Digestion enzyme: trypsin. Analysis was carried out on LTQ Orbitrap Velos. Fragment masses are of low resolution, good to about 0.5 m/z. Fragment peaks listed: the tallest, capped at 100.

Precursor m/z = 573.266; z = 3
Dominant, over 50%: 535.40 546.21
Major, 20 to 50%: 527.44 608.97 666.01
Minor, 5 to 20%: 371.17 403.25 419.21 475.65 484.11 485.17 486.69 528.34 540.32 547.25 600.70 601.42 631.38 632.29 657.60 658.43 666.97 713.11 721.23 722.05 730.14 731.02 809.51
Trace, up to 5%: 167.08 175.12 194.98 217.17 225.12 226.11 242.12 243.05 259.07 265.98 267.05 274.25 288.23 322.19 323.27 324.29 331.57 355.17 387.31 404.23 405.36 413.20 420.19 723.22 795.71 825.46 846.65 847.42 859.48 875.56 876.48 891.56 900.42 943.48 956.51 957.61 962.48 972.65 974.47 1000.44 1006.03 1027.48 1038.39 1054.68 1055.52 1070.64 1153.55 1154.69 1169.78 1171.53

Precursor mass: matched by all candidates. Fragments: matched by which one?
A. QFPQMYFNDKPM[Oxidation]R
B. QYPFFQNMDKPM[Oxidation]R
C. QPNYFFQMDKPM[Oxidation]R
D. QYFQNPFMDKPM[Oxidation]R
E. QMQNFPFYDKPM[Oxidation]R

Choose E, QMQNFPFYDKPM[Oxidation]R.

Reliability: 0.99
Fragment assignments: 535.40 (y8^2); 666.01 (y10^2); 608.97 (y9^2); 730.14 (y11^2); 632.29 (b5-NH3); 631.38 (b5-H2O); 486.69 (y7^2); 485.17 (b4-NH3); 484.11 (b4-H2O); 419.21 (y3); 371.17 (b3-NH3); 413.20 (y6^2); 274.25 (y4^2); 1153.55 (b9-H2O); 243.05 (b2-NH3); 242.12 (b2-H2O); 795.71 (y12^2); 825.46 (y6); 1171.53 (b9); 1154.69 (b9-H2O iso1)